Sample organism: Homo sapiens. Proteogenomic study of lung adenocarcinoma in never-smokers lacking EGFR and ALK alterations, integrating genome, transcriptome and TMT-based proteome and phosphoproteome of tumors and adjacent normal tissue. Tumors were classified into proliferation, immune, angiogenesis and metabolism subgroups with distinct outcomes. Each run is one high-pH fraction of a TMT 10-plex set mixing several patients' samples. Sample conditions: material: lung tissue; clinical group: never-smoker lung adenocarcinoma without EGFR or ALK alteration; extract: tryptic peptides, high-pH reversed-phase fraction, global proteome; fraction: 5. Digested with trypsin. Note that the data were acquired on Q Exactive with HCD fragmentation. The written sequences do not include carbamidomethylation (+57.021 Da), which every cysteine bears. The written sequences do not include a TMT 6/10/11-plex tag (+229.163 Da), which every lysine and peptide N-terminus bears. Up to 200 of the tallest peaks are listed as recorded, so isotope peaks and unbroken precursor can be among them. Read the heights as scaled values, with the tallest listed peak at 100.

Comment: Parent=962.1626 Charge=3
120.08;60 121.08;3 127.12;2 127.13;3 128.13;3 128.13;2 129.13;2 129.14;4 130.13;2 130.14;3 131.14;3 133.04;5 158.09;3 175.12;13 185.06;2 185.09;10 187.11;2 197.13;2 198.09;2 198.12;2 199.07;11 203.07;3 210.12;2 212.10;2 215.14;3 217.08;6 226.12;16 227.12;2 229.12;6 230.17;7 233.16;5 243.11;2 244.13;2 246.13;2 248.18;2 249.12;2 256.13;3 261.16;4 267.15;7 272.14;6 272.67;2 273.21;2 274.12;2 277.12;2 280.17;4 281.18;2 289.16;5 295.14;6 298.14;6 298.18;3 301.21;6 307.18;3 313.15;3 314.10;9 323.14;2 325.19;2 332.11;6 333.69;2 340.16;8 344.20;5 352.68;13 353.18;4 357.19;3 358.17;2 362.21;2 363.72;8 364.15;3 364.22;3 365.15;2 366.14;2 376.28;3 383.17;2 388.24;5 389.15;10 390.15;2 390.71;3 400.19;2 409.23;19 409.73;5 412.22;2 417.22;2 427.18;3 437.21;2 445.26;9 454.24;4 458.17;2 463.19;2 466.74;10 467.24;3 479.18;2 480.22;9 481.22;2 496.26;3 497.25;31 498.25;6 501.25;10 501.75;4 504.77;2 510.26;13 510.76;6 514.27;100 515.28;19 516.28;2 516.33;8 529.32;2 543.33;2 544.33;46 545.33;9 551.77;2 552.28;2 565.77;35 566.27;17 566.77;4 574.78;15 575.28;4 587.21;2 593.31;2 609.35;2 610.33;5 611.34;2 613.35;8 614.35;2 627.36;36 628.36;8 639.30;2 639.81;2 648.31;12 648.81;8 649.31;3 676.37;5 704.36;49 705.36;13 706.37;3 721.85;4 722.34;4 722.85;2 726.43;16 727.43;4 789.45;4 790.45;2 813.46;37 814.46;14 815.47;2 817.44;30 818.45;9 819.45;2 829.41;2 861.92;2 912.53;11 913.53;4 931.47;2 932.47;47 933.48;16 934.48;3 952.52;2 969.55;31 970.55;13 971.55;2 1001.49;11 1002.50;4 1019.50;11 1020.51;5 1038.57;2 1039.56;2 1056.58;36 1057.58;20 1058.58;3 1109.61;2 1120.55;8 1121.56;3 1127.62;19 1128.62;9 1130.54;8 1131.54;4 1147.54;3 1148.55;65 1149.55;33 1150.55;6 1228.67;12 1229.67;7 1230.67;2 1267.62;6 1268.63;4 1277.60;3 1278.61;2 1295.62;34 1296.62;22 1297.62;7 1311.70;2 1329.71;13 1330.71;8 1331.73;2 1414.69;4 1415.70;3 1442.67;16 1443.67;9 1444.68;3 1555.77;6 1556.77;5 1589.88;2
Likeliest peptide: ASGVCIDSEFFLTTASGVSVLPQNR (99%)
Molecular formula: C123[13C]4H203N32[15N]O41S | Theoretical neutral mass: 2883.4639 Da | Species: Homo sapiens | Stretches of unproven order: F11-L12
Peak assignments:
ion	m/z
Imm-F	120.08
Imm-F M+1	121.08
reporter	127.12
reporter	127.13
reporter	128.13
reporter	128.13
reporter	129.13
reporter	129.14
reporter	130.13
reporter	130.14
reporter	131.14
Imm-C(cam)	133.04
y1-NH3	158.09
y1	175.12
int. DS-H2O	185.06
int. VS	187.11
int. LT-H2O	197.13
int. PQ-CO	198.12
int. SE-H2O	199.07
int. DS	203.07
int. LT	215.14
int. SE	217.08
int. PQ	226.12
int. PQ M+1	227.12
int. ID	229.12
intact tag	230.17
int. FL-CO	233.16
int. QN	243.11
int. SGV	244.13
int. CI-CO	246.13
int. EF-CO	249.12
int. FL	261.16
int. FF-CO	267.15
y2-NH3	272.14
a1	273.21
int. CI	274.12
int. EF	277.12
y2	289.16
int. FF	295.14
b1	301.21
int. DSE-H2O	314.10
int. DSE	332.11
int. PQN	340.16
int. FLT-H2O	344.20
int. FLT	362.21
y6++	363.72
int. SEF	364.15
y6++ M+1	364.22
b2	388.24
int. CID	389.15
int. CID M+1	390.15
y3-NH3	400.19
y3	417.22
b3	445.26
int. DSEF	479.18
y4-H2O	496.26
y4-NH3	497.25
y4-NH3 M+1	498.25
y4	514.27
y4 M+1	515.28
y4 M+2	516.28
a4	516.33
b4	544.33
b4 M+1	545.33
y5-NH3	610.33
y5-NH3 M+1	611.34
y5	627.36
y5 M+1	628.36
a5	676.37
b5	704.36
b5 M+1	705.36
b5 M+2	706.37
y6	726.43
y6 M+1	727.43
a6	789.45
a6 M+1	790.45
y7	813.46
y7 M+1	814.46
y7 M+2	815.47
b6	817.44
b6 M+1	818.45
b6 M+2	819.45
y8	912.53
y8 M+1	913.53
b7	932.47
b7 M+1	933.48
b7 M+2	934.48
y9-NH3	952.52
y9	969.55
y9 M+1	970.55
y9 M+2	971.55
b8-H2O	1001.49
b8-H2O M+1	1002.50
b8	1019.50
b8 M+1	1020.51
y10-H2O	1038.57
y10	1056.58
y10 M+1	1057.58
y10 M+2	1058.58
y11-H2O	1109.61
a9	1120.55
a9 M+1	1121.56
y11	1127.62
y11 M+1	1128.62
b9-H2O	1130.54
b9-H2O M+1	1131.54
b9	1148.55
b9 M+1	1149.55
b9 M+2	1150.55
y12	1228.67
y12 M+1	1229.67
y12 M+2	1230.67
a10	1267.62
a10 M+1	1268.63
b10-H2O	1277.60
b10-H2O M+1	1278.61
b10	1295.62
b10 M+1	1296.62
b10 M+2	1297.62
y13-H2O	1311.70
y13	1329.71
y13 M+1	1330.71
y13 M+2	1331.73
b12	1555.77
b12 M+1	1556.77
y15	1589.88